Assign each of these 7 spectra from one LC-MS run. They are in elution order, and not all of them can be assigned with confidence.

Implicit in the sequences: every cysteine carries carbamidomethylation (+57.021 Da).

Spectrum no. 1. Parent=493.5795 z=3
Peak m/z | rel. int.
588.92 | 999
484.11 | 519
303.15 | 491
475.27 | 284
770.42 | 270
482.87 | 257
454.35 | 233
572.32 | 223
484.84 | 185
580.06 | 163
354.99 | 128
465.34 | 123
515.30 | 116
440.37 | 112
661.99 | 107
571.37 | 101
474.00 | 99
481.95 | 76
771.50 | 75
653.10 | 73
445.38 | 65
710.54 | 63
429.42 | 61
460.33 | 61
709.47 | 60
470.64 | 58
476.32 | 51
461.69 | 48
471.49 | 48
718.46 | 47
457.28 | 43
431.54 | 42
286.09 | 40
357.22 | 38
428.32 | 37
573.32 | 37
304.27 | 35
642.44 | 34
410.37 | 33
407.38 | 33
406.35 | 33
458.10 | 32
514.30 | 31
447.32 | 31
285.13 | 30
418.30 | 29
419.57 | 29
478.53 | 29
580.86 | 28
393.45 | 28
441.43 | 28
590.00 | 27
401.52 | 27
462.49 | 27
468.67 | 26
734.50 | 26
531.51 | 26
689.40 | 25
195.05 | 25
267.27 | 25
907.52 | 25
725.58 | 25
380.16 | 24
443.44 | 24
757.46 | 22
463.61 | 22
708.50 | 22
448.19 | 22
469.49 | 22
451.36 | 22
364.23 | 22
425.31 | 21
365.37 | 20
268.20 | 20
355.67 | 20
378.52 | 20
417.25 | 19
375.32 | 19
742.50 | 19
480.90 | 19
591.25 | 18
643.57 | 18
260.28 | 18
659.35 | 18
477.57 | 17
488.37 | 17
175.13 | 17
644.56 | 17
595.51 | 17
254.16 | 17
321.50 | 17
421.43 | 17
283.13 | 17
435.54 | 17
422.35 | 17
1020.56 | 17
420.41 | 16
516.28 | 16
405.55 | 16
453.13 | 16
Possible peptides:
1) RPYAPGQHGPN[+0.9840]QR, 99%
Mods: deamidation on N11
Protein: Small ribosomal subunit protein uS4 (rpsD, A6QHQ3)
Protein's organism: Staphylococcus aureus
Observed mass: 1477.717 Da
Ions assigned: y2 at 303.15, y3 at 418.30, b8^2 at 454.35, b9-18^2 at 474.00, b9^2 at 482.87, y4 at 515.30, y4+i at 516.28, y5 at 572.32, y5+i at 573.32, b11-18^2 at 580.06, b11^2 at 588.92, b6 at 642.44, b6+i at 643.57, y12^2 at 661.99, b7 at 770.42, b7+i at 771.50, b8 at 907.52

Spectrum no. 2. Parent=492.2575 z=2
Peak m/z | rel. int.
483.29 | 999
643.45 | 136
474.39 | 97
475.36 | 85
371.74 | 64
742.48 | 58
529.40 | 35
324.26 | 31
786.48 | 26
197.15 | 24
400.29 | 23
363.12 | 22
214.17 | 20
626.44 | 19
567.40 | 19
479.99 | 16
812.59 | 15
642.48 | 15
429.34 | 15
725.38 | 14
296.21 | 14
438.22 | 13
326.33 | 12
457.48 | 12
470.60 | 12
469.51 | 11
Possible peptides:
1) QIVNENMK[+8.0142], 99%
Mods: a heavy SILAC label on K8
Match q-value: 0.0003
Protein: Threonine--tRNA ligase (thrS, A6QHL6)
Protein's organism: Staphylococcus aureus
Observed mass: 982.500 Da
Ions assigned: a2 at 214.17, b3-17 at 324.26, y6^2 at 371.74, y3 at 400.29, prec-18^2 at 483.29, y4 at 529.40, y5 at 643.45, y6 at 742.48

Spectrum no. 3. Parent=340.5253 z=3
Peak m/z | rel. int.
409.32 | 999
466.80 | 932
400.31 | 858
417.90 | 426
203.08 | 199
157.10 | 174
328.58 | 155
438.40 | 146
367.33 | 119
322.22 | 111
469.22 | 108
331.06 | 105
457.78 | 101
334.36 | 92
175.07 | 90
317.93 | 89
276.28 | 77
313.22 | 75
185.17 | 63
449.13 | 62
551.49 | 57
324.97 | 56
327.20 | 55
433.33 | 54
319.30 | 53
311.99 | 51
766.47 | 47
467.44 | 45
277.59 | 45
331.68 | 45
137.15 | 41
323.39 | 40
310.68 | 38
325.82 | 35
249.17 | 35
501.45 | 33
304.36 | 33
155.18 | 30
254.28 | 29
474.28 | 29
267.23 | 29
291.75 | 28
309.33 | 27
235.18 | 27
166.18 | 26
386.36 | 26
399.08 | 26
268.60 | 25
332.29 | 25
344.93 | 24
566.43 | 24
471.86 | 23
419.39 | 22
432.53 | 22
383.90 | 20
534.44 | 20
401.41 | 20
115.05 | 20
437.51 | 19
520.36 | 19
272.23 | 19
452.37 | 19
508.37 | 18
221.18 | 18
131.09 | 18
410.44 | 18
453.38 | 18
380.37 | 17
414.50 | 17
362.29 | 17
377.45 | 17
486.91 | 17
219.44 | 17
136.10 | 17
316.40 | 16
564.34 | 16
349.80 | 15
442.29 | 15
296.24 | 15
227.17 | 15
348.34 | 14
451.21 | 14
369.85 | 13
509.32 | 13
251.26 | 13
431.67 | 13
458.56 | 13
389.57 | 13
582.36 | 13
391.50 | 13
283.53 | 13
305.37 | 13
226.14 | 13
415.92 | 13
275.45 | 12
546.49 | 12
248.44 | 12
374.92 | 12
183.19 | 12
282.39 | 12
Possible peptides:
1) SDEHIALVK[+8.0142], 99%
Mods: a heavy SILAC label on K9
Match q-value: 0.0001
Protein: Aconitate hydratase A (acnA, P63433)
Protein's organism: Staphylococcus aureus
Observed mass: 1018.554 Da
Ions assigned: y1-18 at 137.15, y1 at 155.18, a2 at 175.07, b2 at 203.08, b4^2 at 235.18, y2 at 254.28, y5^2 at 276.28, b5^2 at 291.75, b6^2 at 327.20, y6^2 at 344.93, y3 at 367.33, b7^2 at 383.90, y7-18^2 at 400.31, y7^2 at 409.32, b8^2 at 433.33, y4 at 438.40, y8-18^2 at 457.78, y8^2 at 466.80, b4 at 469.22, y5 at 551.49, b7 at 766.47

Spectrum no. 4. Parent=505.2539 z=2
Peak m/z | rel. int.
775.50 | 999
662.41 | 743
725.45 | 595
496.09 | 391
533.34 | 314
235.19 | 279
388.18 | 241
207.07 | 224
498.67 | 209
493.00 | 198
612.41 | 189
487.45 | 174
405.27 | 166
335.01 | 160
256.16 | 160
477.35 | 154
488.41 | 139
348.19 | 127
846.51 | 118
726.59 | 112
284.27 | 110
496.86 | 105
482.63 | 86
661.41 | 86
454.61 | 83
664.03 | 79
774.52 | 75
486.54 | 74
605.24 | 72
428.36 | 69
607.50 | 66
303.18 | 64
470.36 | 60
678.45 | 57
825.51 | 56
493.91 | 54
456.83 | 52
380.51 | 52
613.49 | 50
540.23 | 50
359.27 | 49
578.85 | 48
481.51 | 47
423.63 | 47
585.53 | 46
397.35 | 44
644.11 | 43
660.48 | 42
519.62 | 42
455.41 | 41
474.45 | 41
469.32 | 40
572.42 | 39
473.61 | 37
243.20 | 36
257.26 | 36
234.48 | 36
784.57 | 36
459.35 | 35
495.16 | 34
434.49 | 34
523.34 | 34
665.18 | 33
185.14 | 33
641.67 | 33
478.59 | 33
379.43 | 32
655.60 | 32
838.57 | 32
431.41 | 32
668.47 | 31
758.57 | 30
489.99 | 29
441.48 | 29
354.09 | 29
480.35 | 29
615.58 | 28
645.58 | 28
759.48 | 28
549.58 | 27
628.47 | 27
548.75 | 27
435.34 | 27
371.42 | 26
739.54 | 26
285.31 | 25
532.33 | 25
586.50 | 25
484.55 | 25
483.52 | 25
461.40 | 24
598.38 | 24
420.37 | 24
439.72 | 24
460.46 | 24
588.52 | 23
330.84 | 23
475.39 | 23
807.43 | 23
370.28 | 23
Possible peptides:
1) YAIEQGYR[+10.0083], 99%
Mods: a heavy SILAC label on R8
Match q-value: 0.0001
Protein: Oxidoreductase (NWMN_1678, A0A0H3KH77)
Protein's organism: Staphylococcus aureus
Observed mass: 1008.493 Da
Ions assigned: y1 at 185.14, a2 at 207.07, b2 at 235.19, y2 or b3 at 348.19, y6^2 or y3-17 at 388.18, y3 at 405.27, b4 at 477.35, prec-18^2 at 496.09, y4 at 533.34, y5 at 662.41, y6 at 775.50, b7-18 at 807.43, b7 at 825.51, y7 at 846.51

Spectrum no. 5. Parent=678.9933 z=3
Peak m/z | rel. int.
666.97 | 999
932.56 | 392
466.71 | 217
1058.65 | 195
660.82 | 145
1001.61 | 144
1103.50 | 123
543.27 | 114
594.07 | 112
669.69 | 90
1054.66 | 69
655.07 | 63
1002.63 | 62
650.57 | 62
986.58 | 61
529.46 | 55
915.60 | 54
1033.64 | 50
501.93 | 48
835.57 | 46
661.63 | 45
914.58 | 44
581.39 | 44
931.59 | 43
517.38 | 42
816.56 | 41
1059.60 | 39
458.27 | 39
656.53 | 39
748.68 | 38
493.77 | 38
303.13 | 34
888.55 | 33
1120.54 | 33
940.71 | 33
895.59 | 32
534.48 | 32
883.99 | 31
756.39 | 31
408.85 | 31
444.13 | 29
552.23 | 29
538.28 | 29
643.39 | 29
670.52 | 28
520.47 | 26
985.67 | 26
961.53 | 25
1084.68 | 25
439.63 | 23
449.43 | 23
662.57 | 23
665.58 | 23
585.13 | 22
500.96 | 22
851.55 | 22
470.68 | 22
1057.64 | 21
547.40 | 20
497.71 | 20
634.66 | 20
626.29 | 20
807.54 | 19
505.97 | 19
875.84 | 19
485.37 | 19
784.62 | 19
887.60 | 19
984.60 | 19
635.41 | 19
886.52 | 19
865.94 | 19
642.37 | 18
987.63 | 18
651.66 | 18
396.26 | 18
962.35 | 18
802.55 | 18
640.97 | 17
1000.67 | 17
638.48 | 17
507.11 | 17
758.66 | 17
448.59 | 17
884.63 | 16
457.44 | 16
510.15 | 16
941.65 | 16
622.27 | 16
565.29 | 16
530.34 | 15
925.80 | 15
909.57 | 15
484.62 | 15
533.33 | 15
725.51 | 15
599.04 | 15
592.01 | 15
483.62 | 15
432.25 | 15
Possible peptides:
1) FR[+10.0083]GDGLCVSTPSGSTAYNK[+8.0142], 99%
Mods: a heavy SILAC label on R2 and a heavy SILAC label on K19
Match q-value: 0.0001
Protein: NAD kinase (nadK, A6QFL7)
Protein's organism: Staphylococcus aureus
Observed mass: 2033.958 Da
Ions assigned: y9^2 at 466.71, b9^2 at 501.93, y10^2 at 517.38, b5 or b10-18^2 at 543.27, b6 at 656.53, b7 at 816.56, y8 at 835.57, b17^2 at 883.99, b8 at 915.60, y9 at 932.56, y10 at 1033.64, b10 at 1103.50

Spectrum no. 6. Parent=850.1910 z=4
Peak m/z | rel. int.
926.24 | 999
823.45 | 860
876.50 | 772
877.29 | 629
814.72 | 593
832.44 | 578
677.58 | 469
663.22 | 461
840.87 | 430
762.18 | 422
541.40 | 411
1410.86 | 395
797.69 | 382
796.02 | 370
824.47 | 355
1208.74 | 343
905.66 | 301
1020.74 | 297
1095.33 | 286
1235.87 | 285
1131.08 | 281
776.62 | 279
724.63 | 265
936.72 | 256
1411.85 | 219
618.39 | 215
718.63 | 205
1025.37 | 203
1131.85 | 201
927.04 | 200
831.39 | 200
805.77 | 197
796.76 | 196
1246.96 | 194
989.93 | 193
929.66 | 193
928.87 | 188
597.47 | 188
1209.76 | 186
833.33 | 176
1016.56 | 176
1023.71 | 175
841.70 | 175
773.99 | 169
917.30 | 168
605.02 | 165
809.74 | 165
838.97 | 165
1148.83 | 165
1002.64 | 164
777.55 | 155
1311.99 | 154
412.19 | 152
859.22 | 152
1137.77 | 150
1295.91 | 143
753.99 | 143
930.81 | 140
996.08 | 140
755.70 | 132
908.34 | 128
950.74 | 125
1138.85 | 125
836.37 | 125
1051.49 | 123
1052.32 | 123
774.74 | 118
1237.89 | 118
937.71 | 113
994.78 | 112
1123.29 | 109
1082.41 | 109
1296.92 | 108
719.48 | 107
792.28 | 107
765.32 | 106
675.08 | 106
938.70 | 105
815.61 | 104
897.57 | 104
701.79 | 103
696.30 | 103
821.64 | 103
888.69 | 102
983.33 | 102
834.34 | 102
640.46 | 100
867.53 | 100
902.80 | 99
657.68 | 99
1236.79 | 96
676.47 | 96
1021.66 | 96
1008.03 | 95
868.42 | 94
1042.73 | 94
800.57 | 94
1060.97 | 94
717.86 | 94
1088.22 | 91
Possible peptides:
1) DLSHTNHNNDEDTNK[+8.0142]LPQLAINEK[+8.0142]VLSSVK[+8.0142], 55%
Observed mass: 3396.735 Da
Ions assigned: y5 at 541.40, y6 at 640.46, y7 at 776.62, y7+i at 777.55, y8 at 905.66, b23^2 at 1311.99

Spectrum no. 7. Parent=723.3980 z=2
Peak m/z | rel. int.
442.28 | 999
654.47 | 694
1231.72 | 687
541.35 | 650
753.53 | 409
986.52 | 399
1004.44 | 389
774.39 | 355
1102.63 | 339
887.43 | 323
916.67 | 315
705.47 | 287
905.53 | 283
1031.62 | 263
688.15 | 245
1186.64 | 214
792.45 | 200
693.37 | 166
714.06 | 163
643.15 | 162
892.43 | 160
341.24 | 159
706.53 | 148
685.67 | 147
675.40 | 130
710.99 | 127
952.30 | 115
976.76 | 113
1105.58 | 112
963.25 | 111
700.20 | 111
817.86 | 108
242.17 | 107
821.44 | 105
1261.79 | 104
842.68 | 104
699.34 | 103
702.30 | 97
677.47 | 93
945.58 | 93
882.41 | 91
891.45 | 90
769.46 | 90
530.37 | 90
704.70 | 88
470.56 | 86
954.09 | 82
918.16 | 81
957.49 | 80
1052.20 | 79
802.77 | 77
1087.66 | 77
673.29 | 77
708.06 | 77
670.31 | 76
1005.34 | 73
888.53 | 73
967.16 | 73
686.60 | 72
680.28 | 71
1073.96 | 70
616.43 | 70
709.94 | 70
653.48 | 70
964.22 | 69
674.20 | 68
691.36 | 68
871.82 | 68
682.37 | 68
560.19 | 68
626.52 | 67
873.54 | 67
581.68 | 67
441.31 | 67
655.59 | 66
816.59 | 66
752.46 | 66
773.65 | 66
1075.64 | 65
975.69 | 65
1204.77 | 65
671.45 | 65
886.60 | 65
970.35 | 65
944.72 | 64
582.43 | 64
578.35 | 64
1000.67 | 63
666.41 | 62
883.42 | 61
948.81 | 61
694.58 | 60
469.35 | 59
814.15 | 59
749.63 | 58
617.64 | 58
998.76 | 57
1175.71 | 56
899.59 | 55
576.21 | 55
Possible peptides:
1) TIEADYVLVTVGR[+10.0083], 99%
Mods: a heavy SILAC label on R13
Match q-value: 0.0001
Observed mass: 1444.781 Da
Ions assigned: y2 at 242.17, y3 at 341.24, y4 at 442.28, b5 at 530.37, y5 at 541.35, y11^2 at 616.43, y6 at 654.47, y6+i at 655.59, b6-18 at 675.40, b6 at 693.37, y7 at 753.53, b7-18 at 774.39, b7 at 792.45, b8-18 at 887.43, b8-18+i at 888.53, y8-17 at 899.59, b8 at 905.53, y8 at 916.67, b9-18 at 986.52, b9 at 1004.44, b9+i at 1005.34, y9 at 1031.62, b10-18 at 1087.66, y10 at 1102.63, b10 at 1105.58, b11-18 at 1186.64, b11 at 1204.77, y11 at 1231.72, b12 at 1261.79

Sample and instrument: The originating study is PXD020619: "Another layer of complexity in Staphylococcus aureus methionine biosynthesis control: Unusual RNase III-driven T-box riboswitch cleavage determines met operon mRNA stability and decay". This one is from Staphylococcus aureus subsp. aureus str. Newman. Digestion: trypsin. The peptide ions were fragmented by CID. Fragment m/z values are accurate only to about 0.5.